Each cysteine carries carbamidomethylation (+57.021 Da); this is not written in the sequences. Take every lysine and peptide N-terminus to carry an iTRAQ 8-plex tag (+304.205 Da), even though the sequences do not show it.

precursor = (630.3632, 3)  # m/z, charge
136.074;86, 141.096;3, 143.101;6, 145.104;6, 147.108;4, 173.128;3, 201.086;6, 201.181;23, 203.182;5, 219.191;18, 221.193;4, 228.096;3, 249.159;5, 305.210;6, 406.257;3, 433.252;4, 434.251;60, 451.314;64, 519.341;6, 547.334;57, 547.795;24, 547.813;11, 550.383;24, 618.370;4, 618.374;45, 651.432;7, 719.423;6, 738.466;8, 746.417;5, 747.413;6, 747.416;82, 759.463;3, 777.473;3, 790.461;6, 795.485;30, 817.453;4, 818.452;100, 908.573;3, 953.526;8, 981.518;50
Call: EIAEAYLGSTVK, probability 0.99
Modified residues: only the fixed ones; Calculated mass: 1888.0767 Da; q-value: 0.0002; Residues whose order the peaks leave open: none
Labelled peaks:
m/z 451.314: y1
m/z 550.383: y2
m/z 651.432: y3
m/z 738.466: y4
m/z 795.485: y5
m/z 908.573: y6
m/z 434.251: b1
m/z 547.334: b2
m/z 618.374: b3
m/z 747.416: b4
m/z 818.452: b5
m/z 981.518: b6
m/z 777.473: y5-H2O
m/z 719.423: y11-H2O++
m/z 406.257: a1
m/z 519.341: a2
m/z 790.461: a5
m/z 953.526: a6
m/z 201.086: int AE
m/z 136.074: Y immonium
m/z 305.210: cleaved tag

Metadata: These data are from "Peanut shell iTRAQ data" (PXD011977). Origin (species): Arachis hypogaea. Experimental condition: run type: fraction series; material: shell; extract: high-pH reversed-phase peptide fraction; itraq channels: mixed treatment conditions. Digestion was done with trypsin. Instrument for these spectra: TripleTOF 5600.